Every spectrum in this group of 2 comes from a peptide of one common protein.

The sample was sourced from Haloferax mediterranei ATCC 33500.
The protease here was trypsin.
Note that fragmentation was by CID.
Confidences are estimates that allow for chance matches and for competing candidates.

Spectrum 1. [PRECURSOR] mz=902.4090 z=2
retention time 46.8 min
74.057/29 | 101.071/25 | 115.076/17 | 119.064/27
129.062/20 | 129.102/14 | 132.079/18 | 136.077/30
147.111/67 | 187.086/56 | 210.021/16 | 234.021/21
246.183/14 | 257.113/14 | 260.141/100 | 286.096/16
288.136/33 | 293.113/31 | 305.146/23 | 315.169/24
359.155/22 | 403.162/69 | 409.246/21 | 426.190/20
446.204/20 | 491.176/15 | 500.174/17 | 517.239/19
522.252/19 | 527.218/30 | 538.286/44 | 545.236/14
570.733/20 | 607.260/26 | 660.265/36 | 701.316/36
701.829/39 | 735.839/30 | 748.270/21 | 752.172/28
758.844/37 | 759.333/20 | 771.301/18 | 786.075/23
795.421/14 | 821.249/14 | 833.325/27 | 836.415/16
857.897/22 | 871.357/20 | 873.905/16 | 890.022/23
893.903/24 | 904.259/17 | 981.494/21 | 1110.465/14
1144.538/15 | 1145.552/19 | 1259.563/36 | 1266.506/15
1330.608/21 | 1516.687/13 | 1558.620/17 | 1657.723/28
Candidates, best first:
- TWDAADYEGEKEYVK 99%
Annotation:
260.141: a2
403.162: b3
147.111: y1
538.286: y4
758.844: y13 2+
1259.563: y10
660.265: b6
288.136: b2
293.113: int. YE
527.218: b5-H2O
136.077: imm Y
1657.723: b14
315.169: int. GEK
893.903: precursor-NH3 2+
1330.608: y11
981.494: y8
409.246: y3
1145.552: y9 isotope
517.239: a5
771.301: b13-NH3 2+
1558.620: b13
1144.538: y9
1266.506: b11
795.421: y6
129.102: y1-H2O
246.183: y2
545.236: b5
1516.687: y13

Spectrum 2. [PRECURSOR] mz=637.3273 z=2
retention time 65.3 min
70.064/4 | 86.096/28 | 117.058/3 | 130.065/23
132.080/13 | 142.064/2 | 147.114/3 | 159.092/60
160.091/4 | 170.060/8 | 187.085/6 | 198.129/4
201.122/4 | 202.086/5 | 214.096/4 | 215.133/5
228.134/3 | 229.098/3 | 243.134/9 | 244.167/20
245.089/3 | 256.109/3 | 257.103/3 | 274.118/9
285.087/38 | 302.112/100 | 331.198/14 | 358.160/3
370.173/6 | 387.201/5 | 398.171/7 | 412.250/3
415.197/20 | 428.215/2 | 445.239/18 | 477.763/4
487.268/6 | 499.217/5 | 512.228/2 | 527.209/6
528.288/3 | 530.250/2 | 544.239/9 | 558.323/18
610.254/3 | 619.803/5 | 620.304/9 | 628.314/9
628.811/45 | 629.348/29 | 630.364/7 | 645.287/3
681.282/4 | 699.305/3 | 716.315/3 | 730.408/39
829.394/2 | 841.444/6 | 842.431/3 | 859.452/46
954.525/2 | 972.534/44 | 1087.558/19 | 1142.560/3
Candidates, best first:
- WDIETAINSPK 99%
Annotation:
302.112: b2
159.092: imm W
859.452: y8
628.811: precursor-NH3 2+
972.534: y9
730.408: y7
86.096: imm L/I
244.167: y2
415.197: b3
1087.558: y10
445.239: y4
558.323: y5
331.198: y3
628.314: precursor-H2O 2+
243.134: int. IE
544.239: b4
274.118: a2
841.444: y8-H2O
387.201: a3
477.763: y9-H2O 2+
70.064: imm P
645.287: b5
358.160: int. DIE
842.431: y8-NH3
228.134: int. IN
147.114: y1
954.525: y9-H2O
428.215: y4-NH3

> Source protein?
Nitrous-oxide reductase (nosZ, I3R9L6).

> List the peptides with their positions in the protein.
WDIETAINSPK (437-447), TWDAADYEGEKEYVK (547-561).

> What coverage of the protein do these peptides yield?
They cover 26 of 670 residues (4%).